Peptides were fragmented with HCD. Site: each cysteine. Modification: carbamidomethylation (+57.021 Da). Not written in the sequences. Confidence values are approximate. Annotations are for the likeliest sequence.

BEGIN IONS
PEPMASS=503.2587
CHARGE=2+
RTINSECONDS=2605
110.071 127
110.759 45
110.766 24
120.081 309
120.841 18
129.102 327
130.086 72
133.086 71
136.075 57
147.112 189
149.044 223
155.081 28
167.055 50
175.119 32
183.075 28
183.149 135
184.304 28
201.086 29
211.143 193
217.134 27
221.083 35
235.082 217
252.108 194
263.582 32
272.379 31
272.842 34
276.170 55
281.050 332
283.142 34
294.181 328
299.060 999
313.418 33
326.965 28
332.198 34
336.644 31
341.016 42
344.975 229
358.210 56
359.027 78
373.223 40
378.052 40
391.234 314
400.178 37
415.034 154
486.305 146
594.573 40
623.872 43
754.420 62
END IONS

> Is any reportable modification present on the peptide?
No, there is none to report.

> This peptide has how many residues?
Length: 7 residues.

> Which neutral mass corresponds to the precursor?
1004.503 Da, found by subtracting 1.00728 from the m/z and multiplying the difference by 2.

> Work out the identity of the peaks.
{"y1 +K": 147.112, "y2 +F": 294.181, "y3 +P": 391.234, "y1-H2O": 129.102, "y1-NH3": 130.086, "y2-H2O": 276.170, "y3-H2O": 373.223, "y4-H2O": 486.305, "internal-LPF": 358.210, "Imm-F": 120.081}

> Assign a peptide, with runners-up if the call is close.
WWELPFK
Est. probability: 0.90

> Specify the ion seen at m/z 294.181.
m/z 294.181 represents y2, namely the last 2 residues (FK), charge 1+.

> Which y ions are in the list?
y1, y2 and y3.

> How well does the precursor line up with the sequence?
The m/z calculates to 503.2633, so the error is -9.1 ppm.